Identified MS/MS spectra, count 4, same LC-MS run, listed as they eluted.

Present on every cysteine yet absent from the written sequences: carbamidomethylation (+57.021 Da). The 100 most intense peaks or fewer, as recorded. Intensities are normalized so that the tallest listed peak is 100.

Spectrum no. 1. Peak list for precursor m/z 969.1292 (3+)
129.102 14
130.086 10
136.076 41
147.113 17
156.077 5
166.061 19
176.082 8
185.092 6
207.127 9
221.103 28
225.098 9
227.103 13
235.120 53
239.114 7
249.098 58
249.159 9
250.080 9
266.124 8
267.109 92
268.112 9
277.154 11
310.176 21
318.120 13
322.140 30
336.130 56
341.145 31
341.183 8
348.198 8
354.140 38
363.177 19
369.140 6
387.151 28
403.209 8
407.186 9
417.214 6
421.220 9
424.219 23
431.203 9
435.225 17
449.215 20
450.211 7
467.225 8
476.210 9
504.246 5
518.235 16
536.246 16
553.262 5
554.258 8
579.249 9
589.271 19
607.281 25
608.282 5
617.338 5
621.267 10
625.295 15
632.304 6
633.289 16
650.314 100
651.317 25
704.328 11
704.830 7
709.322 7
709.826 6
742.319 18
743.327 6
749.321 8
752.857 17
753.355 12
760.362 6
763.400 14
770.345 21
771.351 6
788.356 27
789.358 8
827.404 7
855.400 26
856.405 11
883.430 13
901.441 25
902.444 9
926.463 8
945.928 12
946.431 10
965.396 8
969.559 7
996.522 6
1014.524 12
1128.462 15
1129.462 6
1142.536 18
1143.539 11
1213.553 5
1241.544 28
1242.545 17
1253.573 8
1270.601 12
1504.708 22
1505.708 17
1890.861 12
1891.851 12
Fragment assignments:
y1-H2O 129.102
y1-NH3 130.086
immonium Y 136.076
y1 147.113
int. PS 185.092
int. HS 225.098
int. PE 227.103
int. PH 235.120
a2 239.114
b2-H2O 249.098
int. YL-CO 249.159
int. HQ 266.124
b2 267.109
b2 isotope 268.112
int. YL 277.154
y2 310.176
int. SAY 322.140
b3-H2O 336.130
int. PEN 341.145
b3 354.140
int. PHQ 363.177
int. PSSD 387.151
y3 424.219
int. LSAY 435.225
b4-H2O 449.215
int. PHQS 450.211
b4 467.225
b5-H2O 536.246
y4 553.262
b5 554.258
int. PHQSE 579.249
b6-H2O 607.281
b6-H2O isotope 608.282
int. PSSDPH 621.267
b6 625.295
y5-H2O 632.304
y5-NH3 633.289
y5 650.314
y5 isotope 651.317
y11²⁺ 704.328
y11²⁺ isotope 704.830
int. PHQSEY 742.319
int. PHQSEY isotope 743.327
y12²⁺ 752.857
y12²⁺ isotope 753.355
a7 760.362
y6 763.400
b7-H2O 770.345
b7-H2O isotope 771.351
b7 788.356
b7 isotope 789.358
b8-H2O 883.430
b8 901.441
b8 isotope 902.444
y7 926.463
y16²⁺ 945.928
y16²⁺ isotope 946.431
b9-H2O 996.522
b9 1014.524
y9 1142.536
y9 isotope 1143.539
y10-NH3 1253.573
y10 1270.601
y12 1504.708
y12 isotope 1505.708
y16 1890.861
y16 isotope 1891.851
Best hit: EHSLSAYLIPSSDPHQSEYLPENYK at M+1
Probability correct: 99%
Theoretical neutral mass: 2903.3614 Da
Cleavages seen: 19 of 24
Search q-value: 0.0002
Protein: Peptidase, M24 family protein (TDE_1482, Q73MM6)
Position in protein: 16-40
Residues whose order the peaks leave open: E1-H2, P10-D13, S17-E18

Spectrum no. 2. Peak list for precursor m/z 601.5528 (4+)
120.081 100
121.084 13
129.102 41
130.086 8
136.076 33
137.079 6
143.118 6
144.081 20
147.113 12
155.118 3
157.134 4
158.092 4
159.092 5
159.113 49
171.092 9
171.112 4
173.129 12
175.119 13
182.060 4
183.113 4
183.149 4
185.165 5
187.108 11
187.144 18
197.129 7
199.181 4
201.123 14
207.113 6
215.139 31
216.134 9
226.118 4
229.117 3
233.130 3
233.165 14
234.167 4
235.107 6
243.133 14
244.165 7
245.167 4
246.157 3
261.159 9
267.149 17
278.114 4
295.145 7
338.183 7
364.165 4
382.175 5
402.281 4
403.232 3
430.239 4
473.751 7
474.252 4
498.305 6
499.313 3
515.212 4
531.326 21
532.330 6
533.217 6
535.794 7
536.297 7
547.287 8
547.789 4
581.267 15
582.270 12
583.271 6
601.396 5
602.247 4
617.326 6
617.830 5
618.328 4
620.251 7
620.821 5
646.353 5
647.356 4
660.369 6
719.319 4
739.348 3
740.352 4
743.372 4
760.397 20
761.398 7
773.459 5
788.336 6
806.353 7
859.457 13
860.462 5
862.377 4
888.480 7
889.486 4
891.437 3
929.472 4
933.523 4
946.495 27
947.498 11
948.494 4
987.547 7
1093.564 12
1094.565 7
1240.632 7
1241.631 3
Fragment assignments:
immonium F 120.081
immonium F isotope 121.084
y1-H2O 129.102
y1-NH3 130.086
y1 147.113
a2 159.113
b2 187.108
int. FFS-H2O 364.165
int. FFS 382.175
y3 402.281
y7²⁺ 430.239
y8²⁺ 473.751
y8²⁺ isotope 474.252
y4 531.326
y4 isotope 532.330
y9²⁺ 547.287
y9²⁺ isotope 547.789
y10²⁺ 620.821
y5 646.353
y5 isotope 647.356
b7 719.319
y6-NH3 743.372
y6 760.397
y6 isotope 761.398
b8-H2O 788.336
b8 806.353
y7 859.457
y7 isotope 860.462
y8-NH3 929.472
y8 946.495
y8 isotope 947.498
y8 2nd isotope 948.494
y9 1093.564
y9 isotope 1094.565
y10 1240.632
y10 isotope 1241.631
Best hit: SVSKDSDSIEIFFSVNDERVK at M+2
Probability correct: 99%
Theoretical neutral mass: 2400.1809 Da
Cleavages seen: 12 of 20
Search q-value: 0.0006
Protein: Uncharacterized protein (TDE_2779, Q73IZ8)
Position in protein: 156-176
Residues whose order the peaks leave open: S1-V2, S3-D7, I9-I11, R19-V20

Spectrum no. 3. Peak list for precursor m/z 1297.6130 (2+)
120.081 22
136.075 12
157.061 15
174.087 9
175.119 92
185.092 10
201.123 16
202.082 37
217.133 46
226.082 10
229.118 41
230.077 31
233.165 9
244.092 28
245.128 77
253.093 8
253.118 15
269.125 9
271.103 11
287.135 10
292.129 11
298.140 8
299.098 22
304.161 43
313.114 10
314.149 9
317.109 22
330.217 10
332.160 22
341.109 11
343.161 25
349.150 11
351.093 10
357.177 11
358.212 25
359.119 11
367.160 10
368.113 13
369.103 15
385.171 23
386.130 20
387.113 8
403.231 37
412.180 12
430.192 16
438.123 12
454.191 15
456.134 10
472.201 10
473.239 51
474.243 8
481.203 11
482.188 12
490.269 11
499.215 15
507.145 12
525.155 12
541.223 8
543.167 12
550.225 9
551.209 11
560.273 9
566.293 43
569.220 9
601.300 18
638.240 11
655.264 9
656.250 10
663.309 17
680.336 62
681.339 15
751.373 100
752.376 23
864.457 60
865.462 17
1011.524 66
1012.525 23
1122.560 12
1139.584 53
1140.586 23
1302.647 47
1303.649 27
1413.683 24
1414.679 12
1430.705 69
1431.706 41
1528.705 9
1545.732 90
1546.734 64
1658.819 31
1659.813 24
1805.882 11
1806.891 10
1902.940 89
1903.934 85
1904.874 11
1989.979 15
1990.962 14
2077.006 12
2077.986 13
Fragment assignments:
immonium F 120.081
immonium Y 136.075
int. NS-CO 174.087
y1 175.119
int. SP 185.092
a2 201.123
int. NS 202.082
int. PF-CO 217.133
b2 229.118
int. DN 230.077
int. DQ 244.092
int. PF 245.128
y2-NH3 287.135
int. QY 292.129
int. DNS-H2O 299.098
y2 304.161
int. SPF-H2O 314.149
int. DNS 317.109
int. SPF 332.160
b3 343.161
int. ANY 349.150
int. IDQ 357.177
int. PFI 358.212
y3 403.231
b4-H2O 412.180
b4 430.192
int. PFID 473.239
int. PFID isotope 474.243
b5-H2O 499.215
y4 566.293
int. PFIDQ 601.300
y5-NH3 663.309
y5 680.336
y5 isotope 681.339
y6 751.373
y6 isotope 752.376
y7 864.457
y7 isotope 865.462
y8 1011.524
y8 isotope 1012.525
y9-NH3 1122.560
y9 1139.584
y9 isotope 1140.586
y10 1302.647
y10 isotope 1303.649
y11-NH3 1413.683
y11-NH3 isotope 1414.679
y11 1430.705
y11 isotope 1431.706
y12-NH3 1528.705
y12 1545.732
y12 isotope 1546.734
y13 1658.819
y13 isotope 1659.813
y14 1805.882
y14 isotope 1806.891
y15 1902.940
y15 isotope 1903.934
y16 1989.979
y17 2077.006
Best hit: IDNSSSSPFIDQYQFLANYVER at M+1
Probability correct: 99%
Theoretical neutral mass: 2592.2132 Da
Cleavages seen: 20 of 21
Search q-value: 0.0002
Protein: PpiC domain-containing protein (TDE_2526, Q73JW1)
Position in protein: 21-42
Residues whose order the peaks leave open: I1-D2

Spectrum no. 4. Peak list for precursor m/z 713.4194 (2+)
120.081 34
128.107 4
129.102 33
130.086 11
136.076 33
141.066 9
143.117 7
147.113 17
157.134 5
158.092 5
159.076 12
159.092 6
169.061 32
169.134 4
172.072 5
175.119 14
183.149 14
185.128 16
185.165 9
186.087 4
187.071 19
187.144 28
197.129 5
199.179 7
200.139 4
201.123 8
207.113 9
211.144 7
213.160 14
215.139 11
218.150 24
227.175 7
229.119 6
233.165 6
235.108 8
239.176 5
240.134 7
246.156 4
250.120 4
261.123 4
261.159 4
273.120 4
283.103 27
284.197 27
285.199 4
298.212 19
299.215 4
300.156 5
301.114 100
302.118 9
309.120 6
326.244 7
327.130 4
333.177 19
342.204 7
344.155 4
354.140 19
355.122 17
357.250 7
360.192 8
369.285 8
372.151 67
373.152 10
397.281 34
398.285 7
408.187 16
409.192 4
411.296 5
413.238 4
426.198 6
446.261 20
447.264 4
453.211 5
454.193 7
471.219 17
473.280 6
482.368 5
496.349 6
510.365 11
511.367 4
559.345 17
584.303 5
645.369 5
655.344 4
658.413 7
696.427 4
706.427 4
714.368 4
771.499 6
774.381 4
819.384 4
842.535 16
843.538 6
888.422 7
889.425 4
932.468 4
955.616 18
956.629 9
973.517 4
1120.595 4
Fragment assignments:
y1-H2O 129.102
y1-NH3 130.086
y1 147.113
int. IA-CO 157.134
int. NA-CO 158.092
a2 159.076
b2-H2O 169.061
int. GN 172.072
int. IA 185.128
int. VI-CO 185.165
int. NA 186.087
b2 187.071
int. LI-CO 199.179
y2-H2O 200.139
y2-NH3 201.123
int. VI 213.160
y2 218.150
int. LI 227.175
int. ID 229.119
a3 273.120
b3-H2O 283.103
int. AVI 284.197
int. AVI isotope 285.199
int. IAL 298.212
int. IAL isotope 299.215
int. IDA 300.156
b3 301.114
b3 isotope 302.118
int. LVL 326.244
y3 333.177
int. LID 342.204
a4 344.155
b4-H2O 354.140
b4-NH3 355.122
b4 372.151
b4 isotope 373.152
int. VIAL 397.281
int. VIAL isotope 398.285
int. LIDA 413.238
y4 446.261
y4 isotope 447.264
b5-H2O 453.211
b5-NH3 454.193
b5 471.219
y5 559.345
b6 584.303
b7 655.344
y6 658.413
y7 771.499
y8 842.535
y8 isotope 843.538
y9 955.616
Best hit: [Acetyl]-SGNAVIALVLIDAK
Probability correct: 85%
Theoretical neutral mass: 1424.8239 Da
Precursor mass error: +0.3 ppm
Cleavages seen: 12 of 13
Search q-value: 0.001
Protein: Antigen, putative (TDE_2699, Q73J77)
Position in protein: 447-460
Residues whose order the peaks leave open: S1-G2

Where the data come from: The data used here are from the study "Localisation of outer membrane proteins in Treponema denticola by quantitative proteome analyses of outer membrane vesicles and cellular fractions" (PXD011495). Sample species: Treponema denticola ATCC 35405. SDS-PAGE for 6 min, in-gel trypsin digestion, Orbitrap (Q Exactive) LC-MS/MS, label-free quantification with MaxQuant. Conditions of this sample: strain: ATCC 35405. Proteins were proteolysed with trypsin. Note that the instrument was Q Exactive.